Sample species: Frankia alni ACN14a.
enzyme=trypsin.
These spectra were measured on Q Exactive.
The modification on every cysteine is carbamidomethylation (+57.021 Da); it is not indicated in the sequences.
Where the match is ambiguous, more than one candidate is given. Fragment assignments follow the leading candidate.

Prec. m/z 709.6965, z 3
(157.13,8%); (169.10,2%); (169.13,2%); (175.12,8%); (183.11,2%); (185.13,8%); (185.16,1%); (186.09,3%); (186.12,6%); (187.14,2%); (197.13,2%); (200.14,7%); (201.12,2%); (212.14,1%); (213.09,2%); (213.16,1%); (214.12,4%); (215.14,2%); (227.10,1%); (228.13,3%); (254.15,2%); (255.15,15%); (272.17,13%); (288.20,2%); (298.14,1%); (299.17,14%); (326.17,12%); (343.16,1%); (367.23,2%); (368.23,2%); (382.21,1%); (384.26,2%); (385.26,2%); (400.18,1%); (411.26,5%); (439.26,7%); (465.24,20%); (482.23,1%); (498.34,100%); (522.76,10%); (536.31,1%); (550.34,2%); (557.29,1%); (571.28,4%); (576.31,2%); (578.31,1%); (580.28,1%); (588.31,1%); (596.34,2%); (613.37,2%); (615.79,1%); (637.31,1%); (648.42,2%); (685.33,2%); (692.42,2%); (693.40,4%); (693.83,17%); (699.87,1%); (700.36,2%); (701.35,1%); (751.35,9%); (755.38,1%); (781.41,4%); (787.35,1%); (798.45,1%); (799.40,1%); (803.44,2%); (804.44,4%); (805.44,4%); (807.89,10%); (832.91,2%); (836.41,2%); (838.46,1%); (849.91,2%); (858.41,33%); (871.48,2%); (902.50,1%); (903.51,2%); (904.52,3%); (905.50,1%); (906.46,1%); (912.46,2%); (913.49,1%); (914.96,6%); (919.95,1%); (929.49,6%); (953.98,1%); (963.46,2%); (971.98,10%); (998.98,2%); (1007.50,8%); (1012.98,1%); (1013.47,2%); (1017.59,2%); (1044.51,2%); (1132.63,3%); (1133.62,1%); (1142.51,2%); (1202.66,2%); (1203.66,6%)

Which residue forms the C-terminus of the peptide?
Arginine (R)

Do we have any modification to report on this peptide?
None.

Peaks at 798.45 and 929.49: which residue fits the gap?
The separation is 131.04, consistent with methionine (M) at residue mass 131.04.

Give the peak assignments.
175.12: y_1 | 588.31: y_4 | 798.45: y_6 | 929.49: y_7 | 465.24: y_7^2 | 1044.51: y_8 | 522.76: y_8^2 | 580.28: y_9^2 | 693.83: y_11^2 | 751.35: y_12^2 | 807.89: y_13^2 | 858.41: y_14^2 | 914.96: y_15^2 | 971.98: y_16^2 | 1007.50: y_17^2 | 185.13: b_2 | 299.17: b_3 | 571.28: y_4-17 | 781.41: y_6-17 | 912.46: y_7-17 | 1142.51: y_9-17 | 685.33: y_11-17^2 | 849.91: y_14-17^2 | 963.46: y_16-17^2 | 998.98: y_17-17^2 | 157.13: a_2 | 343.16: LDN internal

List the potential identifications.
IANITLDNIDDMPLPCRR [confident, 99%]